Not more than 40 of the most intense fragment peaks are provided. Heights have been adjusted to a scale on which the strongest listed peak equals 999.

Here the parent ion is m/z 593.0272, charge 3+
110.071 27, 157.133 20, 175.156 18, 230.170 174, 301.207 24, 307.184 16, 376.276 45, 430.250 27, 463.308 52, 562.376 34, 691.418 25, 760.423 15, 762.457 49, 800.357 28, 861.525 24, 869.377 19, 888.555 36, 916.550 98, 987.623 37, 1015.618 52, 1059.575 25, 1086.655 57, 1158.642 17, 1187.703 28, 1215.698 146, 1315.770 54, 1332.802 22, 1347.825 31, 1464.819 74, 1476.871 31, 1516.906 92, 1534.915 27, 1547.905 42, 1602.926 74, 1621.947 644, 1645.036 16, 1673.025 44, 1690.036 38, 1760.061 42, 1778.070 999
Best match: [TMT6plex]-AEK[TMT6plex]EVAEVK[TMT6plex]S [secure]
Modified residues: a TMT 6/10/11-plex tag on the N-terminus, a TMT 6/10/11-plex tag on K3 and a TMT 6/10/11-plex tag on K9 | Elemental formula: C70[13C]12H140N15[15N]3O24 | Monoisotopic mass: 1776.0601 Da | Error: -0.2 ppm | Matched intensity: 28% | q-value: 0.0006 | Source protein: Mitochondrial proton/calcium exchanger protein (LETM1, O95202) | Taxon: Homo sapiens | Neutral mass: 1776.060 Da | Stretches of unproven order: K3-E4, K9-S10
Annotated peaks:
m/z 230.170: cleaved tag
m/z 301.207: b1+
m/z 430.250: b2+
m/z 463.308: y2+
m/z 562.376: y3+
m/z 691.418: y4+
m/z 762.457: y5+
m/z 861.525: y6+
m/z 888.555: a4+
m/z 916.550: b4+
m/z 987.623: a5+
m/z 1015.618: b5+
m/z 1086.655: b6+
m/z 1187.703: a7+
m/z 1215.698: b7+
m/z 1347.825: y8+
m/z 1476.871: y9+

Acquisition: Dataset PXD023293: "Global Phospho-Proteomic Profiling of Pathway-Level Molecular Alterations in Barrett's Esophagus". The sample derives from Homo sapiens. Experimental condition: material: esophageal biopsy; multiplexed: Barrett's esophagus, paired adjacent normal and non-Barrett's control biopsies. The protease here was trypsin. What were the spectra measured on? Q Exactive HF-X. Fragments with a clear isotope pattern were recalculated as singly charged ions.